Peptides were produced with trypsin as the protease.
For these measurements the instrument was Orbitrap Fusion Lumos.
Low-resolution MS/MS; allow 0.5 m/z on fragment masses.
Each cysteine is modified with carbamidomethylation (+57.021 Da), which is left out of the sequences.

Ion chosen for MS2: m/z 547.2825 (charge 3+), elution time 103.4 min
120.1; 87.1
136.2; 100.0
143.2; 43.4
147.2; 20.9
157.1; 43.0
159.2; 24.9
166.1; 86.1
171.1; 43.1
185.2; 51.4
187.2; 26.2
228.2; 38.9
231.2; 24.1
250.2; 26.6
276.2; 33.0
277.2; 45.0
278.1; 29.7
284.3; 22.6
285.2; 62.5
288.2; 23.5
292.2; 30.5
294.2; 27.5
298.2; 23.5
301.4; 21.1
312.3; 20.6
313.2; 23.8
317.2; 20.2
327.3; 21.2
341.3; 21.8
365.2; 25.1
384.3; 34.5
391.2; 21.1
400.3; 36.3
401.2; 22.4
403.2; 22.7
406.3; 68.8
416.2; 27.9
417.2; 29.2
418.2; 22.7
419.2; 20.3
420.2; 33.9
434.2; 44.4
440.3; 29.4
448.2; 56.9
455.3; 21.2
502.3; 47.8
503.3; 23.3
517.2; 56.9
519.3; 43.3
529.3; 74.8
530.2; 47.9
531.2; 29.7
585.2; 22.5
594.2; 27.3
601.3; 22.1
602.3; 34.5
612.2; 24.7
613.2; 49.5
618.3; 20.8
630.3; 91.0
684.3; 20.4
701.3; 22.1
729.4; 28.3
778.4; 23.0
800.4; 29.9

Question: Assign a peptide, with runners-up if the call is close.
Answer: VSTDNIVAVGLNYQF (99%)

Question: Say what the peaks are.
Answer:
  120.1 imm(F)
  136.2 imm(Y)
  159.2 a2
  166.1 y1
  187.2 b2
  276.2 y2-H2O
  288.2 b3
  294.2 y2
  365.2 b7 2+
  403.2 b4
  517.2 b5
  612.2 b6-H2O
  630.3 b6
  684.3 y5
  729.4 b7
  800.4 b8

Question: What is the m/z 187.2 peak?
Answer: The annotation at m/z 187.2 is b2, which stands for the first 2 residues (VS), charge 1+.